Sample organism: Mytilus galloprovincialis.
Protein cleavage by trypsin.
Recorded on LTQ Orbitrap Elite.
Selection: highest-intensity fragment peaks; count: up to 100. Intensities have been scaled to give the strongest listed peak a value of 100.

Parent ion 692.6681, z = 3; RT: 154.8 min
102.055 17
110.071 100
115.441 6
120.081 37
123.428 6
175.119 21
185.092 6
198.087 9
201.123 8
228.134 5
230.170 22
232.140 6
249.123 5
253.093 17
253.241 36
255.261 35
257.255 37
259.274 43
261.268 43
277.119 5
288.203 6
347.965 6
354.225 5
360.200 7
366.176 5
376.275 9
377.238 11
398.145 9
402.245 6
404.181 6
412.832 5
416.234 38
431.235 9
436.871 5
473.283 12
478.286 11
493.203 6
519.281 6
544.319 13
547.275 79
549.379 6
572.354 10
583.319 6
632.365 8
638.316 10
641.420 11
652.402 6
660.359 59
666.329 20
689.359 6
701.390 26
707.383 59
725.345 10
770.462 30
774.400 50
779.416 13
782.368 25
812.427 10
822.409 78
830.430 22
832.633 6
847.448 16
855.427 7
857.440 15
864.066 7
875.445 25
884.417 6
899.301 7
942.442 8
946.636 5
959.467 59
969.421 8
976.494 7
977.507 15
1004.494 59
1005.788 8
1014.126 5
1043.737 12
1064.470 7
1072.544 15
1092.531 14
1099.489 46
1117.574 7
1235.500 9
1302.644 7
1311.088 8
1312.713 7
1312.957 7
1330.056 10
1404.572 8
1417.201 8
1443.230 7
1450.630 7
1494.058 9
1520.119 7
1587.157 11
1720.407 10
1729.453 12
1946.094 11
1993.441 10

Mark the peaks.
102.055 is imm E, 120.081 is imm F, 175.119 is y(1), 230.170 is intact tag, 288.203 is y(2), 377.238 is b(1), 402.245 is y(3), 473.283 is y(4), 478.286 is b(2), 572.354 is y(5), 638.316 is b(3), 701.390 is y(6), 725.345 is b(4), 782.368 is b(5), 812.427 is y(7)-H2O, 830.430 is y(7), 977.507 is y(8), 1092.531 is y(9), 1099.489 is b(8)

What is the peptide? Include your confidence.
[+229.1629]-FTC[+57.0215]SGTTDFEEVANLR
Confidence: confident, 99%
Runners-up: -
Probable co-eluting peptide: [+229.1629]-ADMINTELHDYLAQGR [z=3] - 232.140 is y(2), 360.200 is y(3), 416.234 is b(2), 431.235 is y(4), 544.319 is y(5), 547.275 is b(3), 660.359 is b(4), 707.383 is y(6), 774.400 is b(5), 822.409 is y(7), 875.445 is b(6), 959.467 is y(8), 1004.494 is b(7), 1117.574 is b(8), 1302.644 is y(11)